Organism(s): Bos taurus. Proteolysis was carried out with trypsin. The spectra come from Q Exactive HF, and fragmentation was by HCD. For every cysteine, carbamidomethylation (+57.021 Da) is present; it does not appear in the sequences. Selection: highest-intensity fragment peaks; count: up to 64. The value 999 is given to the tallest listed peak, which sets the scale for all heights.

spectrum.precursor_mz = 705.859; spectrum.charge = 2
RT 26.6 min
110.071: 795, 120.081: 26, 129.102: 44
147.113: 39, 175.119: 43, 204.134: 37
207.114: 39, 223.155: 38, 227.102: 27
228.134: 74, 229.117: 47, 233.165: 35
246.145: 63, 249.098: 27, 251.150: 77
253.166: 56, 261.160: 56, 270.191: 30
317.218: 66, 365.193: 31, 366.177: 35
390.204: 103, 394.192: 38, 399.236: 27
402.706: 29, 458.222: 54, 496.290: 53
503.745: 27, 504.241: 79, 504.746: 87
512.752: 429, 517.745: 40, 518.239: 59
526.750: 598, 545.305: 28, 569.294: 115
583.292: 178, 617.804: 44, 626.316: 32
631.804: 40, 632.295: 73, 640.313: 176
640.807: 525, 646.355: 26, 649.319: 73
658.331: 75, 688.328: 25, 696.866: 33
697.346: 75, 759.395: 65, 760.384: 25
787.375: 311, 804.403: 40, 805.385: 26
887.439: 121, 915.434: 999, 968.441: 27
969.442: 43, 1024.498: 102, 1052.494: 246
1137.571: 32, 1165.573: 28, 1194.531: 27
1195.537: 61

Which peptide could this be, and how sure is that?
- LREQMEQHLNL (99%)

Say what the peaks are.
915.434 is b7; 110.071 is Imm-H; 526.750 is b8++; 640.807 is y10-NH3++; 787.375 is b6; 1052.494 is b8; 583.292 is b9++; 640.313 is b10++; 887.439 is a7; 1024.498 is a8; 251.150 is int(HL); 697.346 is parent-NH3++; 658.331 is b5; 228.134 is y2-H2O; 649.319 is y10++; 246.145 is y2; 518.239 is b8-NH3++; 253.166 is b2-NH3; 458.222 is b7++; 496.290 is y4; 229.117 is y2-NH3; 631.804 is b10-NH3++; 517.745 is b8-H2O++; 223.155 is int(HL-CO); 394.192 is b6++; 365.193 is int(HLN); 270.191 is b2; 1165.573 is b9; 399.236 is b3

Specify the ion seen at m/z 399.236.
At m/z 399.236: b3, corresponding to the first 3 residues (LRE), charge 1+.

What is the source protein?
Medium-chain acyl-CoA ligase ACSF2, mitochondrial (ACSF2, Q17QJ1), residues 605 to 615.